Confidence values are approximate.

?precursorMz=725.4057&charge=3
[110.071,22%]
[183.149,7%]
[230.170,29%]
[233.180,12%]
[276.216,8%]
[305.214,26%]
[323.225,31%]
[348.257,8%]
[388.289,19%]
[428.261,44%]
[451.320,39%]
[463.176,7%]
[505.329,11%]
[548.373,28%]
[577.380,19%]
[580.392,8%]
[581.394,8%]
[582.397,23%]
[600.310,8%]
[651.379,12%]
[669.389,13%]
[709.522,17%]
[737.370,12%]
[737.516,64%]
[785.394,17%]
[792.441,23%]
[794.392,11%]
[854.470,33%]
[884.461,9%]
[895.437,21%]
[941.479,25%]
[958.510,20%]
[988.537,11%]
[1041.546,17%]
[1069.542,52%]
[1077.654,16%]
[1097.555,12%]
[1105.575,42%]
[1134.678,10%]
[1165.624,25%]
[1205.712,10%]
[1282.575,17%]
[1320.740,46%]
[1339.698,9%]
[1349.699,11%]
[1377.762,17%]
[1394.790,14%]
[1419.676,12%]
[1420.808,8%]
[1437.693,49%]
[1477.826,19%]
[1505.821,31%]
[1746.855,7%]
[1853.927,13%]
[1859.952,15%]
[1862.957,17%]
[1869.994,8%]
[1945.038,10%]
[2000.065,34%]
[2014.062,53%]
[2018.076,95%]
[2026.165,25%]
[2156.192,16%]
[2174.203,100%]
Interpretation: [+304.2071]-K[+304.2071]PNEGADGQW[+31.9898]K[+304.2071], 90%
Elemental formula: C77[13C]21H155N19[15N]6O29 | Bond coverage: 8 of 10 | Protein match: SERPINE1 mRNA-binding protein 1 (Serbp1, Q6AXS5) | Location: 309-319 | Residues the ladder does not order: P2-E4
Labelled peaks: 305.214 = cleaved tag; 451.320 = y1; 651.379 = y2-H2O; 669.389 = y2; 709.522 = a1; 737.516 = b1; 854.470 = y4; 1077.654 = b4; 1097.555 = y7; 1134.678 = b5; 1205.712 = b6; 1320.740 = b7; 1377.762 = b8; 1419.676 = y10-H2O; 1437.693 = y10; 1477.826 = a9; 1505.821 = b9; 2174.203 = precursor

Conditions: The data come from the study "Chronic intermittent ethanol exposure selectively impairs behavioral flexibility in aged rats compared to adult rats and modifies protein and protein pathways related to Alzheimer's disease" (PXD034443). Source species: Rattus norvegicus. Enzyme: trypsin. Spectra were acquired on Q Exactive HF.